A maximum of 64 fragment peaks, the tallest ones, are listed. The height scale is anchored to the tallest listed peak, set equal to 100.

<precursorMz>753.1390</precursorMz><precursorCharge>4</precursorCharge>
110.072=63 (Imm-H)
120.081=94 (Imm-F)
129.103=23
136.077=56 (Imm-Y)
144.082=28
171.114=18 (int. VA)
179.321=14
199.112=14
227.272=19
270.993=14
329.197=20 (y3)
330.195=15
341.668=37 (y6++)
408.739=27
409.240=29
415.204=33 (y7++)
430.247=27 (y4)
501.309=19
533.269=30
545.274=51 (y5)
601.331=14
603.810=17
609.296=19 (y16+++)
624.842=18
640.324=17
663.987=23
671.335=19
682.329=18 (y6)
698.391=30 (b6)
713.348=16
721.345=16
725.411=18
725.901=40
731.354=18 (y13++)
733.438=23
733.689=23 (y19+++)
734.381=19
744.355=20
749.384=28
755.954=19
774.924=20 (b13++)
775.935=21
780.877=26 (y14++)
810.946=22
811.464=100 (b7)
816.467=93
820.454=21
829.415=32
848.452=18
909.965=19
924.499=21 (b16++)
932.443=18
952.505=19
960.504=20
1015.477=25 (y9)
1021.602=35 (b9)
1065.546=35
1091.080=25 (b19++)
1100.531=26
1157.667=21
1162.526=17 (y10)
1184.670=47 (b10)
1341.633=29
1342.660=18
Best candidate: AREDLLLPIYHQVAVQ[+0.9840]FADFHDTPGR [low, 60%]; alternatively AREDLLLPIYHQ[+0.9840]VAVQFADFHDTPGR [very low, 15%]
Too few site-determining ions to place the modification firmly.

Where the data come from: The sample analysed here came from Homo sapiens. The sample: material: RNA pull-down eluate; treatment: bait: biotinylated sense HILPS RNA. Protein digestion was performed with trypsin. Fragment spectra were generated by HCD and measured on Q Exactive.